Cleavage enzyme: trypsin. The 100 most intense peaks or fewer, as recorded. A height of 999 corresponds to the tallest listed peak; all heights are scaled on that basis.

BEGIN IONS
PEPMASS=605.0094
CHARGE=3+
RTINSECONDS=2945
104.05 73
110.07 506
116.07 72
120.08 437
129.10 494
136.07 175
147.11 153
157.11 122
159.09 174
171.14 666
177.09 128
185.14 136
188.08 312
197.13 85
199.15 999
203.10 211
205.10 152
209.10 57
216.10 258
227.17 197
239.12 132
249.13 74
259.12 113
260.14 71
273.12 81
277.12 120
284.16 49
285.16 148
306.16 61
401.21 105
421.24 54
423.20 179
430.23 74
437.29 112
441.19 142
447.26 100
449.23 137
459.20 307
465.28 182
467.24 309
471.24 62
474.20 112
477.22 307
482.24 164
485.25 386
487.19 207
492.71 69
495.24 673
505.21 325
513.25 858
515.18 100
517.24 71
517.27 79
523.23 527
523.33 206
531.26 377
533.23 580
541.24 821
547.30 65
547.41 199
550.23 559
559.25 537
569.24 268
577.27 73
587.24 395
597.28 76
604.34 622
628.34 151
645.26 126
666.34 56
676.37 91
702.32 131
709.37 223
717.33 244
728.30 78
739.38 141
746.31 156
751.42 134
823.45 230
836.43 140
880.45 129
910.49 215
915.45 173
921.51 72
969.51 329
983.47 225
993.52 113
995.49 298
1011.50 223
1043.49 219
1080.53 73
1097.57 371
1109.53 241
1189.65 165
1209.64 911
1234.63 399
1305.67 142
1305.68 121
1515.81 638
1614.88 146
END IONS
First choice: VVVPIAHQFINLSGYR
Certainty: 90%
Mods: none
Molecular formula: C85H133N23O21
Precursor mass error: +1.0 ppm
Explained intensity: 14%
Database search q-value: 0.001
Measured neutral mass: 1812.006 Da
Fragment annotation: 110.07 = imm(H), 120.08 = imm(F), 482.24 = y4, 709.37 = y6, 969.51 = y8, 1097.57 = y9, 1234.63 = y10, 1305.67 = y11, 1515.81 = y13, 1614.88 = y14